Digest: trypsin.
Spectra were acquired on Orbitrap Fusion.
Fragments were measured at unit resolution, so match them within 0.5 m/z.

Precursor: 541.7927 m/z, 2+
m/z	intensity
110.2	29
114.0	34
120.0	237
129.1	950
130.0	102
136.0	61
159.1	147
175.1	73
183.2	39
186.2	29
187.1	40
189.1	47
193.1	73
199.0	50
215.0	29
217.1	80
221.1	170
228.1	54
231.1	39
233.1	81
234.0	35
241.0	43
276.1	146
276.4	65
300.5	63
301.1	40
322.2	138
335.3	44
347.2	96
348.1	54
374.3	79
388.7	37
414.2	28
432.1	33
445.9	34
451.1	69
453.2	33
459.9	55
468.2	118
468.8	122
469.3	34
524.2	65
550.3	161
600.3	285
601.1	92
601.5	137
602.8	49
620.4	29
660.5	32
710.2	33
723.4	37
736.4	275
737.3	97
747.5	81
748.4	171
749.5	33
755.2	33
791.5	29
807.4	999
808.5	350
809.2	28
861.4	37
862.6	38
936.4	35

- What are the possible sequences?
  FKAWVEFR
P(correct): 99%
Could also be: nothing close

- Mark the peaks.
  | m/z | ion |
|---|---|
| 807.4 | y6 |
| 808.5 | y6 13C |
| 736.4 | y5 |
| 550.3 | y4 |
| 159.1 | imm(W) |
| 276.1 | b2 |
| 322.2 | y2 |
| 468.8 | y7^2 |
| 737.3 | y5 13C |
| 347.2 | b3 |
| 175.1 | y1 |
| 451.1 | y3 |

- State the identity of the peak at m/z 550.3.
  The ion y4 accounts for m/z 550.3: the last 4 residues (VEFR), charge 1+.

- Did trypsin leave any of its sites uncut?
  Cleavage did not occur after K2; the total is 1.

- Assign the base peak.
  For m/z 807.4, the assignment is y6: the last 6 residues (AWVEFR), charge 1+.

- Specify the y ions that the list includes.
  y1, y2, y3, y4, y5, y6 and y7.